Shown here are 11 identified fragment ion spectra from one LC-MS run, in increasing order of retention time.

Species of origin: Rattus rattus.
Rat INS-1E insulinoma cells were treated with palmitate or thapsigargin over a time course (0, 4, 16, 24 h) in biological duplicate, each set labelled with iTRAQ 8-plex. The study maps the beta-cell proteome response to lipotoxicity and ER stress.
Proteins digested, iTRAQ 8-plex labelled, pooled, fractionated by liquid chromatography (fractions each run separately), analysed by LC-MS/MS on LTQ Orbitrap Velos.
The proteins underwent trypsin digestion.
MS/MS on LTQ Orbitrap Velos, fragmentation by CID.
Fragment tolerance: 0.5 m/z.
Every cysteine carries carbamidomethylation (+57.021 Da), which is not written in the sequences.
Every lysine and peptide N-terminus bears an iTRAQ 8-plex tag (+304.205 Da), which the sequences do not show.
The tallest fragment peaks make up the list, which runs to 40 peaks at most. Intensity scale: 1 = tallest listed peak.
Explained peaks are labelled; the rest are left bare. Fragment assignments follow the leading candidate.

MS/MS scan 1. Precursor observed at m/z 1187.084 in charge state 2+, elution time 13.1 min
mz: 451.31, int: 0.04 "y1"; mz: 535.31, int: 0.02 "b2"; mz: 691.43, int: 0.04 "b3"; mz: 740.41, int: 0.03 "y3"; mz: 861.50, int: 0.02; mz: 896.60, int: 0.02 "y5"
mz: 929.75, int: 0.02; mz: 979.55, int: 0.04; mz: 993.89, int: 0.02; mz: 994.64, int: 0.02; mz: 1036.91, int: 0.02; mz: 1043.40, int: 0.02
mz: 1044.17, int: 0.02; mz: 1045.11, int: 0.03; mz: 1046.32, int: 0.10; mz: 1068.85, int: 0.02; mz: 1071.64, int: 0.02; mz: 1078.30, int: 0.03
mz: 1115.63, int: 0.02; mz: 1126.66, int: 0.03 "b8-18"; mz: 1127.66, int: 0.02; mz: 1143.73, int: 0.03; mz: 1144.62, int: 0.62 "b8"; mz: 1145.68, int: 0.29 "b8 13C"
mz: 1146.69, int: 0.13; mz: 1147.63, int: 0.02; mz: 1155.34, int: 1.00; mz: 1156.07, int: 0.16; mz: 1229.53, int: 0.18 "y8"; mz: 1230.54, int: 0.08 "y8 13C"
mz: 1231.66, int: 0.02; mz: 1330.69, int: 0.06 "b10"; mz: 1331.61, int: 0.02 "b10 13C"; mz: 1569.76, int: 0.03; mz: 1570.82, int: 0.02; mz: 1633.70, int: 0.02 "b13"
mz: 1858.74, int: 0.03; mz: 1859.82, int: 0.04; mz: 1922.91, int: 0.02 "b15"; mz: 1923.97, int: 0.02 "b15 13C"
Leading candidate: TERPSGPDGEM[+15.9949]GVCEK
Estimated confidence: highly likely
Next best: none found
Mods: oxidation on M11; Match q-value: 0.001; Precursor neutral mass: 2372.153 Da

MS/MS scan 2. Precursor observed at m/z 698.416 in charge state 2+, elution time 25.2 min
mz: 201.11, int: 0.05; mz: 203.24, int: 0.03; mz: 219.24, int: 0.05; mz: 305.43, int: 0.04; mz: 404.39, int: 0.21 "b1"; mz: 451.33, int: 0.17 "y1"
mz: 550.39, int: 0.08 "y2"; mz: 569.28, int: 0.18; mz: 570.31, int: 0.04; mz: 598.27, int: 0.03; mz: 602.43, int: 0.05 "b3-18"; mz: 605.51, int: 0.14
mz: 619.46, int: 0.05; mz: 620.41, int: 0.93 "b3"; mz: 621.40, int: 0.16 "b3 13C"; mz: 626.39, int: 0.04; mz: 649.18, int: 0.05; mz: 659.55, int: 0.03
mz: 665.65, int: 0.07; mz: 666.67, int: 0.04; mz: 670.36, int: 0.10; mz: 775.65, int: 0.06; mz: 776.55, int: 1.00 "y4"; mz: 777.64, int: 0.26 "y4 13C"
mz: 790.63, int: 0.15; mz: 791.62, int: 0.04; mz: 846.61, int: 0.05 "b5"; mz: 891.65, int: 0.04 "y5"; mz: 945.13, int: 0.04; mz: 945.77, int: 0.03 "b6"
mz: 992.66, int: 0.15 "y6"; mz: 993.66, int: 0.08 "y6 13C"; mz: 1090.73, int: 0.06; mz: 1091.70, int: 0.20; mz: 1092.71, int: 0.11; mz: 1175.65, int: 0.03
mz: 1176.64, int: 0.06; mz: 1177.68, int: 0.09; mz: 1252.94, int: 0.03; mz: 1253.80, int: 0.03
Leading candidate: VTDPEVK
Estimated confidence: highly likely
Next best: none found
Mods: only the fixed ones; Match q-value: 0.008; Precursor neutral mass: 1394.817 Da

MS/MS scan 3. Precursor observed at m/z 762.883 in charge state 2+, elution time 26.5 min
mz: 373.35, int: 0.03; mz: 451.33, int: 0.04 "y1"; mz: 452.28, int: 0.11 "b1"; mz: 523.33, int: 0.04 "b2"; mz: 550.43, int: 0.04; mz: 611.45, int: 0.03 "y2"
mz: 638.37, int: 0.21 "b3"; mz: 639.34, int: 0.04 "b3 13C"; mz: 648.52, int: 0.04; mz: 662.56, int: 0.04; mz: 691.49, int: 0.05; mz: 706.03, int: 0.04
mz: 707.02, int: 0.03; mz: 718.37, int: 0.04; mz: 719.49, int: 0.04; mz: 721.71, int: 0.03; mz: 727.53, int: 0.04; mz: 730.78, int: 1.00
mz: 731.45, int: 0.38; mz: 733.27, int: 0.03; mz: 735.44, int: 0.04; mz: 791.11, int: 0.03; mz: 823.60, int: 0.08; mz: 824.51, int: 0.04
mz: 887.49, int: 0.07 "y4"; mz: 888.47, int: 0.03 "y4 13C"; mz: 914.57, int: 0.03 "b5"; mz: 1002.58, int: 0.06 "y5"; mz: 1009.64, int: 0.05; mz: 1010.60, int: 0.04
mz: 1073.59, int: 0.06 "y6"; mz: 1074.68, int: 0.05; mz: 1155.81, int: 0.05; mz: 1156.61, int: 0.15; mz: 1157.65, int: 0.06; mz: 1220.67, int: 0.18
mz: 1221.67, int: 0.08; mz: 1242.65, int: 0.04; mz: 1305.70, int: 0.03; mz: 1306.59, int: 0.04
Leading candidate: FADM[+15.9949]ECK
Estimated confidence: highly likely
Next best: none found
Mods: oxidation on M4; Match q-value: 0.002; Precursor neutral mass: 1523.751 Da

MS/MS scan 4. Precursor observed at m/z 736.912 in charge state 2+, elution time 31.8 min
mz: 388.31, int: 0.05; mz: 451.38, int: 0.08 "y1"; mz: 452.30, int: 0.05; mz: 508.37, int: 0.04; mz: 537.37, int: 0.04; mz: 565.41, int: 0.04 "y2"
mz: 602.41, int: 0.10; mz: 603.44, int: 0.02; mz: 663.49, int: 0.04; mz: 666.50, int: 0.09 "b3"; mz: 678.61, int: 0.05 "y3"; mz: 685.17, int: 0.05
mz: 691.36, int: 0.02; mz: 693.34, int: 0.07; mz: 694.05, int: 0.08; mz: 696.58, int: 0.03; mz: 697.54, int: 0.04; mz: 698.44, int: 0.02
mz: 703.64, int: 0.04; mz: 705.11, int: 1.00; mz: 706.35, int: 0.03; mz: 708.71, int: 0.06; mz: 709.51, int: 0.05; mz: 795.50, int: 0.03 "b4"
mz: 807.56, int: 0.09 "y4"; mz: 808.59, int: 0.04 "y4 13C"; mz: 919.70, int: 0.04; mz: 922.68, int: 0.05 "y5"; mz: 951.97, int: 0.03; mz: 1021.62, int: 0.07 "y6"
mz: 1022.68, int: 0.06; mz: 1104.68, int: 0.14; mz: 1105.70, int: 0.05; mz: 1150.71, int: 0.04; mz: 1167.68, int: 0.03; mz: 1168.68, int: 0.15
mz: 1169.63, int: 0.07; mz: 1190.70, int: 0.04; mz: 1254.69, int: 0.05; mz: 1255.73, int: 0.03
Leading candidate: M[+15.9949]VDELNK
Estimated confidence: highly likely
Next best: none found
Mods: oxidation on M1; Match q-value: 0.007; Precursor neutral mass: 1471.809 Da

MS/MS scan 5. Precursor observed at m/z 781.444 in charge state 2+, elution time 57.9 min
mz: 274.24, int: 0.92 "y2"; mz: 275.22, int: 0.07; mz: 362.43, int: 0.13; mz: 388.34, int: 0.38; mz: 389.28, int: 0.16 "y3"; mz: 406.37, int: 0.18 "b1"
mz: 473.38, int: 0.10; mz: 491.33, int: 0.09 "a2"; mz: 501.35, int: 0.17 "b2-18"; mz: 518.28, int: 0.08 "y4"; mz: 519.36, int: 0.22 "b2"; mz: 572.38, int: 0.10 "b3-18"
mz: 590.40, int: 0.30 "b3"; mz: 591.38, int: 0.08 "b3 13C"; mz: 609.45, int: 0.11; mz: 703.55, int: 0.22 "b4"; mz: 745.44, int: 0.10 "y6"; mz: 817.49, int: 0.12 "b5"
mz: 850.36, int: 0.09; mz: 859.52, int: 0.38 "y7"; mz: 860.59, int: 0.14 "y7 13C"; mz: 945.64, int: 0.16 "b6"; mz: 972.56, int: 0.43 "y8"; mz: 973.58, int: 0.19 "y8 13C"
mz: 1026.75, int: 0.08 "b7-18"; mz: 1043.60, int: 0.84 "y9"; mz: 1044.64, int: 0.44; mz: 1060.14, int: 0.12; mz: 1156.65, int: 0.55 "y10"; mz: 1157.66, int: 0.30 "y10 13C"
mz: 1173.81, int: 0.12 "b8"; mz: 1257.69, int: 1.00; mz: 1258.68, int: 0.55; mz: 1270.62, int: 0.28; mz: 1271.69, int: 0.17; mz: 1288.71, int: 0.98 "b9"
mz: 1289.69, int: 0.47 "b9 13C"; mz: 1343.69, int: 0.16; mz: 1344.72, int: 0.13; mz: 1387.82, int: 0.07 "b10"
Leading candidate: TIALNQVEDVR
Estimated confidence: almost certain
Next best: none found
Mods: only the fixed ones; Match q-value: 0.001; Precursor neutral mass: 1560.873 Da

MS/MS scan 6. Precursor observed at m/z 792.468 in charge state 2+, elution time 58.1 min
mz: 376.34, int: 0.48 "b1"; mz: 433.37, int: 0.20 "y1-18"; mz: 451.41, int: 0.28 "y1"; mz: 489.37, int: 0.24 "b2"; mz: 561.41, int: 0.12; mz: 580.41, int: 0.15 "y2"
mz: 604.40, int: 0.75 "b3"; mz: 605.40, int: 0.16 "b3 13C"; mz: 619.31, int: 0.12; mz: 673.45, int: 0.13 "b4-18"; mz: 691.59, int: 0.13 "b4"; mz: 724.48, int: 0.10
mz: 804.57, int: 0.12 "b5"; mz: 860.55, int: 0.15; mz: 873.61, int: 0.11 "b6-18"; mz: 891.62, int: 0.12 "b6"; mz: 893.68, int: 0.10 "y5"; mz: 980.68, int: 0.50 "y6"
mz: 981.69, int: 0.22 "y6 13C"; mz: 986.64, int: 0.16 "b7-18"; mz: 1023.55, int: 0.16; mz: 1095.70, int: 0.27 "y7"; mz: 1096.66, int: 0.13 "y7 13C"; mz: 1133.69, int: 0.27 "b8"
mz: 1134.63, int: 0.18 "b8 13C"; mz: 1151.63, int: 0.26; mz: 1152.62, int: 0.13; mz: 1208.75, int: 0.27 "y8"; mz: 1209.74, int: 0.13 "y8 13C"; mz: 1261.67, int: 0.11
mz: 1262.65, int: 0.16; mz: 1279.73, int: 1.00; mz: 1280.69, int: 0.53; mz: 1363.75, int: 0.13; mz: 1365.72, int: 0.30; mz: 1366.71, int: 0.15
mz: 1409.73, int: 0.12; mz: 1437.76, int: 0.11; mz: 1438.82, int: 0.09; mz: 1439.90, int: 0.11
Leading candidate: AIDSLSIEK
Estimated confidence: highly likely
Next best: none found
Mods: only the fixed ones; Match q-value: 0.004; Precursor neutral mass: 1582.921 Da

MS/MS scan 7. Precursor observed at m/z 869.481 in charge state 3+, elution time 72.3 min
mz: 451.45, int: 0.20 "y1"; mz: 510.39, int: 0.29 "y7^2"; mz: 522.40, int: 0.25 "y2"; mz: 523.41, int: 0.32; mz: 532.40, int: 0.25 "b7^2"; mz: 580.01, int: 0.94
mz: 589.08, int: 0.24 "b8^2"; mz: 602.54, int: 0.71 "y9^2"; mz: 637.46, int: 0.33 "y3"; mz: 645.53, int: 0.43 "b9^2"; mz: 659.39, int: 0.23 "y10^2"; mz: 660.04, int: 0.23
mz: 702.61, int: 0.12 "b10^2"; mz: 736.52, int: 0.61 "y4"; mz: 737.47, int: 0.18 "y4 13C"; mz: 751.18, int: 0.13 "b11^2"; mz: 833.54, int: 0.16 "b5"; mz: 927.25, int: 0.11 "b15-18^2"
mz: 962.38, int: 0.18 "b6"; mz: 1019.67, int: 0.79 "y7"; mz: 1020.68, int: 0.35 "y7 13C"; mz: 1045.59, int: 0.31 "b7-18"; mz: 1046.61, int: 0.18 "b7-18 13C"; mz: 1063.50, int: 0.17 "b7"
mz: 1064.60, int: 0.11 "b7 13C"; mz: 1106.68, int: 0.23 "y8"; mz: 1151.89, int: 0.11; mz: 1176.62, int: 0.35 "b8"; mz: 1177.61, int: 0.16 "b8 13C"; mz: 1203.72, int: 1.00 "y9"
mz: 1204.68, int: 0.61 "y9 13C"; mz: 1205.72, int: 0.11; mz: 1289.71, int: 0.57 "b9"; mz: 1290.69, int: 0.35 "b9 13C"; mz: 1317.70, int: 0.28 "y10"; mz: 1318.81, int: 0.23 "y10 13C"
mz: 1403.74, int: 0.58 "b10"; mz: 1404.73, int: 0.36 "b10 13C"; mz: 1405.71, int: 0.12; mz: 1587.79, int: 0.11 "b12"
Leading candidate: GPCTLETLINPSPSVVDAK
Estimated confidence: almost certain
Next best: none found
Mods: only the fixed ones; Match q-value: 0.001; Precursor neutral mass: 2605.421 Da

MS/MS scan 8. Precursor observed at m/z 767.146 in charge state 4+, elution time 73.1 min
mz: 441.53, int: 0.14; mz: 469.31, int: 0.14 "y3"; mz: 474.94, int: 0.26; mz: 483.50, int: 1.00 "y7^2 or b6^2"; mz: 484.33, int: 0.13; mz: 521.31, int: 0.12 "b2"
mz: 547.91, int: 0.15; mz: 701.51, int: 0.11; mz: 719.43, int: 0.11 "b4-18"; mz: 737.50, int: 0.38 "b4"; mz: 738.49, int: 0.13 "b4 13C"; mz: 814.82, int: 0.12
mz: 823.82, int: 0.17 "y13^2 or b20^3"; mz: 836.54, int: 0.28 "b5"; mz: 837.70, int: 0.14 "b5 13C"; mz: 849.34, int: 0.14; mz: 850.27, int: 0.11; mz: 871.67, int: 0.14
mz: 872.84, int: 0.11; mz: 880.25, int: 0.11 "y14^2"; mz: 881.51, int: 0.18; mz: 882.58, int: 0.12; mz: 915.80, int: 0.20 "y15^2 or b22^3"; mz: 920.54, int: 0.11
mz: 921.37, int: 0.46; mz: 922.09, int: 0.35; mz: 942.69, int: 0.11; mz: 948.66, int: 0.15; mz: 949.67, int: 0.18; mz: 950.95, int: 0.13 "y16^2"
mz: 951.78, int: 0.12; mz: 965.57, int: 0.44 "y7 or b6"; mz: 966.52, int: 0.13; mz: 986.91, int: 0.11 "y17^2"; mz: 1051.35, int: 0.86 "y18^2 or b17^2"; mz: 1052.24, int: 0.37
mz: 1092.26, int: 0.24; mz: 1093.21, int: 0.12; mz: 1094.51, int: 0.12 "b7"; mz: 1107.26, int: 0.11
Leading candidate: SESEVEEAAAIIAQRPDNPREFFR
Estimated confidence: highly likely
Next best: none found
Mods: only the fixed ones; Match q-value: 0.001; Precursor neutral mass: 3064.555 Da

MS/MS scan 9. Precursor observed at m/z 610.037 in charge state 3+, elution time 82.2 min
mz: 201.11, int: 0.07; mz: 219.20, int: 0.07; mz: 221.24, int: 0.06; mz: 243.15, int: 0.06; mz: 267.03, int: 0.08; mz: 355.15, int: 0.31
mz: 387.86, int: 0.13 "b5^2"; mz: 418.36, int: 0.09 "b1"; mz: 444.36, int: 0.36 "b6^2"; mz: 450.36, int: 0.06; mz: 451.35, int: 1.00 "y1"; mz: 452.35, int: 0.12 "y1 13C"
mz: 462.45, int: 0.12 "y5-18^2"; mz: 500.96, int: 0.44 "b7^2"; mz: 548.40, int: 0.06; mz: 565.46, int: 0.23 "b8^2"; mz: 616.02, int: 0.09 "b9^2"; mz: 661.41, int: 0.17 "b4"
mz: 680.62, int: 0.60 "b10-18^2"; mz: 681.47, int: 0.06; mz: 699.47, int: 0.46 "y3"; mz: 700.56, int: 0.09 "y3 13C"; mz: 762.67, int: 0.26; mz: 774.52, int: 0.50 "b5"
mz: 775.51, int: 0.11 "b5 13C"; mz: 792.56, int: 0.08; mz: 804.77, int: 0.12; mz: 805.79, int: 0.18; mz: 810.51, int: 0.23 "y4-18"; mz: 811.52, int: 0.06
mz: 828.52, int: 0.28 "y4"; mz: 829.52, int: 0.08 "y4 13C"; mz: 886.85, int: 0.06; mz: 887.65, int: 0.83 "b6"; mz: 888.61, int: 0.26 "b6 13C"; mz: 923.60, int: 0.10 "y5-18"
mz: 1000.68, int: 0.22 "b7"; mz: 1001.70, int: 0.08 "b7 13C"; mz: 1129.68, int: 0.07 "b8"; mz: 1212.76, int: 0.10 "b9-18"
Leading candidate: LGADILLETFK
Estimated confidence: almost certain
Next best: none found
Mods: only the fixed ones; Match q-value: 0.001; Precursor neutral mass: 1827.089 Da

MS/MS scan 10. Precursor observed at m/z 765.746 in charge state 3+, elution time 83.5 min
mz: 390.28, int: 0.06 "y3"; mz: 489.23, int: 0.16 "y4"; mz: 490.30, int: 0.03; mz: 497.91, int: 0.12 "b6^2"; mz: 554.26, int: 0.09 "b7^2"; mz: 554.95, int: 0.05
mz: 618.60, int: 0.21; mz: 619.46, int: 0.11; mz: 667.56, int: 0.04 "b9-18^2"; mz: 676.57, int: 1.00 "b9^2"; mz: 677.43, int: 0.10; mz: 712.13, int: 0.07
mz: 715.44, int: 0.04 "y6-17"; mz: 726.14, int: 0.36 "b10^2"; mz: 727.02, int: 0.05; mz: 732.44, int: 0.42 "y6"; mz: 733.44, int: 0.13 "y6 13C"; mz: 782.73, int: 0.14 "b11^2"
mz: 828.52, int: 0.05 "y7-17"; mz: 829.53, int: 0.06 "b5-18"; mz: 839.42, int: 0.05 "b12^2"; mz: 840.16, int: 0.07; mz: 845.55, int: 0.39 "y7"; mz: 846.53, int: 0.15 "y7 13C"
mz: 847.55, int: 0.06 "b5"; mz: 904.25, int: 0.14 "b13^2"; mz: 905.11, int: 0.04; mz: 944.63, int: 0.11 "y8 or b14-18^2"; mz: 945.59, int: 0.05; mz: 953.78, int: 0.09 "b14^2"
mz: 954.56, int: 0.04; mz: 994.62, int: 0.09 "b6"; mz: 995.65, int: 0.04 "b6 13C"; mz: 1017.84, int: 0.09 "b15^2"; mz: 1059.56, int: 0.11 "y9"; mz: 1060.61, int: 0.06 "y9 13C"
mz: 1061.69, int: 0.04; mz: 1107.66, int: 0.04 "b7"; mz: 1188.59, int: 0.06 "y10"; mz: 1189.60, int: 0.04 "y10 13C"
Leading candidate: RGEVTFLEDVLNEVQSR
Estimated confidence: almost certain
Next best: none found
Mods: only the fixed ones; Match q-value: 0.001; Precursor neutral mass: 2294.216 Da

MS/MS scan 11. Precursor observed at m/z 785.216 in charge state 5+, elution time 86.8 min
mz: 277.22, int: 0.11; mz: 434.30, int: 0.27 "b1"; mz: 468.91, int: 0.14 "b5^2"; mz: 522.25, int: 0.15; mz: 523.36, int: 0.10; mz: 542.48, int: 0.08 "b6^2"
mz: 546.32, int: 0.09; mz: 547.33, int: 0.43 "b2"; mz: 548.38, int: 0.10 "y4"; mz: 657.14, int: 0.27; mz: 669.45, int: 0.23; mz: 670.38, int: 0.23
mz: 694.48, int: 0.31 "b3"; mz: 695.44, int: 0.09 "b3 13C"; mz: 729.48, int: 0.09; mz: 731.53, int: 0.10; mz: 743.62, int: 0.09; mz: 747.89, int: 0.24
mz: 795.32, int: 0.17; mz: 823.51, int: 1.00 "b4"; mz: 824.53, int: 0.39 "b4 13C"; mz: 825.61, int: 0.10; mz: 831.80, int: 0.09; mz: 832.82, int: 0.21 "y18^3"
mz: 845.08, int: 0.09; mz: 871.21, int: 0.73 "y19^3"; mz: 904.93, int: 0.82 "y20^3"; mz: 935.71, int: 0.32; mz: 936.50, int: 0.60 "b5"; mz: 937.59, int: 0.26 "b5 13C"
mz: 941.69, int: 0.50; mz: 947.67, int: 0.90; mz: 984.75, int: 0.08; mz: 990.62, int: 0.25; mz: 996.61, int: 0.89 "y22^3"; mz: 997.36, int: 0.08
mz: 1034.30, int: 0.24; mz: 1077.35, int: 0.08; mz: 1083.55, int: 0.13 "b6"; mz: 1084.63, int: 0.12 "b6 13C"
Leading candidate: EIFELM[+15.9949]QTDLEM[+15.9949]VTEDLAQKVNRPYLR
Estimated confidence: highly likely
Next best: none found
Mods: oxidation on M6 and oxidation on M12; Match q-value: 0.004; Precursor neutral mass: 3921.044 Da